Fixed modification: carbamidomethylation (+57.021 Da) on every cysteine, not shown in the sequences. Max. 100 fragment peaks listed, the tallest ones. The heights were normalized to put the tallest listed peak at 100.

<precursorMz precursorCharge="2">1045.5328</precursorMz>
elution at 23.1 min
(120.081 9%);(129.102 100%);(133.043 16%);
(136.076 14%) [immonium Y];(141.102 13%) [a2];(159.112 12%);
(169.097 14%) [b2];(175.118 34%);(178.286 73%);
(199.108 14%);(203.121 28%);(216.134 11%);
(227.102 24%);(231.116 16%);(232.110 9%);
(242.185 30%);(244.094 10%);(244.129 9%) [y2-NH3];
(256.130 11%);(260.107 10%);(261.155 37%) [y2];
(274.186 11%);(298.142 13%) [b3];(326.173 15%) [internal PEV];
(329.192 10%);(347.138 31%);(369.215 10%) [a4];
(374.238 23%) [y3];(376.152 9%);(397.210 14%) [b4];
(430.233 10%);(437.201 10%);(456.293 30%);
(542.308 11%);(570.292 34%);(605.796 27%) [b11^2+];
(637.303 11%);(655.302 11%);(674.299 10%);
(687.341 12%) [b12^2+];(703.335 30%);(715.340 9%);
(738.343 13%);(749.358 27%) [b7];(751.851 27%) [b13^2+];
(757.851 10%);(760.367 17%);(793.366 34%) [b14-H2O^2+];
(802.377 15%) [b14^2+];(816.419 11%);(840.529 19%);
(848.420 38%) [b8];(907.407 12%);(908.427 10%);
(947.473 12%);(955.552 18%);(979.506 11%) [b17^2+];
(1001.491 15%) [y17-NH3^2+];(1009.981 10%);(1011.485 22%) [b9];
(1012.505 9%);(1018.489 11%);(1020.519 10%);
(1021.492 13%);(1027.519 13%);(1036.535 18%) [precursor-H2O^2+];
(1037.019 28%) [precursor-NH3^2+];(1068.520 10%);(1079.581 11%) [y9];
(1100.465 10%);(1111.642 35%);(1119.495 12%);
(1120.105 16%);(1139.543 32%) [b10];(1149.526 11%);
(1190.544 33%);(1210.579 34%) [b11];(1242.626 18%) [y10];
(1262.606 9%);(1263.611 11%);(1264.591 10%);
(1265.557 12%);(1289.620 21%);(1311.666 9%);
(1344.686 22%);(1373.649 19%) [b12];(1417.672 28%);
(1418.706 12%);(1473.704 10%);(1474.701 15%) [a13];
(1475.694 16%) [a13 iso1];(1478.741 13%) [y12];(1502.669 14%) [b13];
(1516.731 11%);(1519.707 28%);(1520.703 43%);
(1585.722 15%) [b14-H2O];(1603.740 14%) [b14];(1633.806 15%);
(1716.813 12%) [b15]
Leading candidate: APEVSQHVYQAYETILKN
Posterior probability: 0.99
Modifications: none; Chemical formula: C94H144N24O30; Precursor mass error: +1.4 ppm; Backbone bonds with an ion: 15 of 17; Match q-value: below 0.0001; Protein's organism: Mus musculus; Precursor neutral mass: 2089.051 Da; Stretches of unproven order: A1-P2, S5-Q6

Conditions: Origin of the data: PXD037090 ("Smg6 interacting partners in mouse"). The sample was sourced from Mus musculus. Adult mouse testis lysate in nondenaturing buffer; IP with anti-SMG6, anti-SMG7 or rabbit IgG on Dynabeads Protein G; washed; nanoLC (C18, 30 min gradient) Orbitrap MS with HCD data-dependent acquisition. Sample conditions: material: chromatoid body from testis; genotype: control (Smg6 floxed, Ngn3-Cre negative); extract: DDX4 immunoprecipitation (chromatoid body isolation). Proteolysis: trypsin. Instrument: LTQ Orbitrap Elite (fragmentation by HCD).